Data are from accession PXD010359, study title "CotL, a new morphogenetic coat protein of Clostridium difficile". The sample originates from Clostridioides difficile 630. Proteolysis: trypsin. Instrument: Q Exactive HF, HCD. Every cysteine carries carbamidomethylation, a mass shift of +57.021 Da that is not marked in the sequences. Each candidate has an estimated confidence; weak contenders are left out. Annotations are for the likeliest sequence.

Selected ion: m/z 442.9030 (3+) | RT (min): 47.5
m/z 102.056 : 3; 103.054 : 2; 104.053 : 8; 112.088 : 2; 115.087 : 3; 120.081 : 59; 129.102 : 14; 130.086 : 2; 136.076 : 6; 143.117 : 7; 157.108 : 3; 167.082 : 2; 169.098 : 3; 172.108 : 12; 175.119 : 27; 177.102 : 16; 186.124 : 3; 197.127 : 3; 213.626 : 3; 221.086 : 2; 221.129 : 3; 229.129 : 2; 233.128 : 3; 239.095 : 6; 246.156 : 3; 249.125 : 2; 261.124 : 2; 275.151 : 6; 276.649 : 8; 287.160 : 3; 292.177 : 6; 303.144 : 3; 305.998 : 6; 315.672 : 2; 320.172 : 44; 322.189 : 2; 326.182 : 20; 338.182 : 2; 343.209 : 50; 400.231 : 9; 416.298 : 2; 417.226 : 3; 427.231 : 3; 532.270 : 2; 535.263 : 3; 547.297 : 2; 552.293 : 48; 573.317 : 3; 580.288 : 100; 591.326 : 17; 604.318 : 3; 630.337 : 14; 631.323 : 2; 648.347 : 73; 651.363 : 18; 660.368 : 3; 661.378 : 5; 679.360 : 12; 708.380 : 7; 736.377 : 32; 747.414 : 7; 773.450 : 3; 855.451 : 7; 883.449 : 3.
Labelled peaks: 175.119 = y1, 246.156 = y2, 343.209 = y3, 172.108 = y3++, 591.326 = y5, 648.347 = y6, 747.414 = y7, 320.172 = b2, 417.226 = b3, 580.288 = b4, 679.360 = b5, 736.377 = b6, 883.449 = b7, 157.108 = y1-H2O, 229.129 = y2-NH3, 326.182 = y3-NH3, 427.231 = y4-NH3, 213.626 = y4-H2O++, 573.317 = y5-H2O, 287.160 = y5-H2O++, 630.337 = y6-H2O, 631.323 = y6-NH3, 315.672 = y6-H2O++, 303.144 = b2-NH3, 532.270 = b9-H2O++, 292.177 = a2, 552.293 = a4, 651.363 = a5, 708.380 = a6, 855.451 = a7, 169.098 = int. PA, 221.129 = int. FT-CO, 233.128 = int. YP-CO, 249.125 = int. FT, 261.124 = int. YP, 112.088 = immonium R-NH3, 120.081 = immonium F, 136.076 = immonium Y
ID: RYPYVGFTPAR
Estimated probability: 0.99
Lower-ranked matches: none in contention
Calculated mass: 1325.6881 Da; Mass error: -0.7 ppm; Matched intensity: 83%; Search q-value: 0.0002; From protein: ABC-type transport system, ATP-binding protein (CD630_20680, Q188D7); Residues: 304-314; Species: Clostridioides difficile; Precursor neutral mass: 1325.687 Da